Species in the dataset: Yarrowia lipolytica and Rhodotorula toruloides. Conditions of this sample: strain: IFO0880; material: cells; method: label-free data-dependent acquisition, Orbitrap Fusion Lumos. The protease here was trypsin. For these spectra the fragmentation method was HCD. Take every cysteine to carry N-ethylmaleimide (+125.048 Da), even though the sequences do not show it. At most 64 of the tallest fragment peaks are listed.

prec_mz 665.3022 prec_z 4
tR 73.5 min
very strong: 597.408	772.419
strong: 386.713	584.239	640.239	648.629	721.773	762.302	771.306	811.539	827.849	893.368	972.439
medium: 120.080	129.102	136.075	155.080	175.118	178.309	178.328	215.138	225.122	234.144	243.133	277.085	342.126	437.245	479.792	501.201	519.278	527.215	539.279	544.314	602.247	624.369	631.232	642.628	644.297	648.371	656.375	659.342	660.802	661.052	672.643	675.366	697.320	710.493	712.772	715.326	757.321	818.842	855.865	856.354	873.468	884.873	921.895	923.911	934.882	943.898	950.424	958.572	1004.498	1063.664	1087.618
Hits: {"EETAGGVAPGEGADYVIMTPGVGLDSK plus a calcium ion in place of two protons (+37.947 Da), site not determined": "40%"}
Observed mass: 2657.180 Da
Explained peaks: 129.102: y1-H2O, 136.075: imm(Y), 234.144: y2, 342.126: b3-H2O, 386.713: y8²⁺, 519.278: y5, 527.215: b6-H2O, 539.279: int. PGVGLD, 644.297: b7, 660.802: parent-H2O⁴⁺, 661.052: parent-NH3⁴⁺, 675.366: y7, 697.320: b8-H2O, 715.326: b8, 772.419: y8, 873.468: y9, 923.911: y18²⁺, 972.439: y19²⁺, 1004.498: y10